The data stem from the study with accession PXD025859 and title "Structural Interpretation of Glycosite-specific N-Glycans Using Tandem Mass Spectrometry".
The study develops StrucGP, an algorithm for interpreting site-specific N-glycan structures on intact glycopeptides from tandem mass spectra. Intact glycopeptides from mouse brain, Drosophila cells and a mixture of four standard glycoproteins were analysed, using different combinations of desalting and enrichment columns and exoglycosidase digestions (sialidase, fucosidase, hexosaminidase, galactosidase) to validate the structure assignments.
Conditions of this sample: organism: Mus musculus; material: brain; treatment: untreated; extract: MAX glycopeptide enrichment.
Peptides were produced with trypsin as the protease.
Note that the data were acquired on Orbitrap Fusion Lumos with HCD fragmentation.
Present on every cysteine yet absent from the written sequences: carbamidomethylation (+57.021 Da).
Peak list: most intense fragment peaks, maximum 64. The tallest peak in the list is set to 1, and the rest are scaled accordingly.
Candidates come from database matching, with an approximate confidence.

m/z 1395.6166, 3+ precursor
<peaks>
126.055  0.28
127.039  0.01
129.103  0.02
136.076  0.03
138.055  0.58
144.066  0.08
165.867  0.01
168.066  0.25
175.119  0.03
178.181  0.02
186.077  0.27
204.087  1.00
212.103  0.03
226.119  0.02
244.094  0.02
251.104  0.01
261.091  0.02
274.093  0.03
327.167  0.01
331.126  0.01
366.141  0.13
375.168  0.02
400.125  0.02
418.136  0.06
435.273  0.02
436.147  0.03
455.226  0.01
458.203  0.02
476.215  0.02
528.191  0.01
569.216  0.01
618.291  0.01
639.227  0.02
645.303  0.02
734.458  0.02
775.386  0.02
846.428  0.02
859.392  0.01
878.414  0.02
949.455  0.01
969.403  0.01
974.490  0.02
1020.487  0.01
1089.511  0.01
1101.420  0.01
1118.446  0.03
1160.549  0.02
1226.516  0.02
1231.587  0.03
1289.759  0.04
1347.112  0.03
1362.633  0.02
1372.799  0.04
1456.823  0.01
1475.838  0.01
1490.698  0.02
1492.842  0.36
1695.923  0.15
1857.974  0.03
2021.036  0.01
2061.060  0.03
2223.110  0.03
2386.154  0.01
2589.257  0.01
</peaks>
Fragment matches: [(1118.446, "y9"), (212.103, "b2"), (775.386, "b7"), (846.428, "b8"), (974.490, "b9"), (1089.511, "b10"), (1160.549, "b11"), (1231.587, "b12"), (1362.633, "b13"), (1490.698, "b15"), (261.091, "y2-H2O"), (1101.420, "y9-NH3"), (136.076, "Y immonium")]
Best hit: NPHVQQAAQN[+0.9840]AAMGAAQGAMNQPQTQYSATPNYTYSNEM
Estimated confidence: medium
Also possible: NPHVQQAAQ[+0.9840]NAAMGAAQGAMNQPQTQYSATPNYTYSNEM [very low]
The site of the modification is ambiguous.